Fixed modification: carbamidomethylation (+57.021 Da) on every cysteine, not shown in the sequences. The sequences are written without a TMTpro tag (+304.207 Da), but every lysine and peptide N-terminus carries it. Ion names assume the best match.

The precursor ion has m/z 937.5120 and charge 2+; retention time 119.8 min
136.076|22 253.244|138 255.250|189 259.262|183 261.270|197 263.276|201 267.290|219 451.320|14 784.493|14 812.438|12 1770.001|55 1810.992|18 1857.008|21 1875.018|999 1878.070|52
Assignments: 451.320 y1, 784.493 y4, 812.438 b5, 136.076 immonium Y
First choice: LSSGYYDFSVK (confidence 0.90)
Modifications: only the fixed ones
Elemental formula: C75[13C]14H134N14[15N]4O25
Monoisotopic mass: 1873.0119 Da
Intensity explained: 3%
Bonds covered: 3 of 10
Observed mass: 1873.009 Da

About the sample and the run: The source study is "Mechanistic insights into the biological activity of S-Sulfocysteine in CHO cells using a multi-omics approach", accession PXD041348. Species sampled: Cricetulus griseus. Experimental condition: run type: fraction series; strain: CHO-K1 GS; material: cells; extract: tryptic peptides, high pH reversed-phase fraction; fraction: fraction 3. Peptides were generated by digestion with trypsin. Analysis was carried out on timsTOF Pro.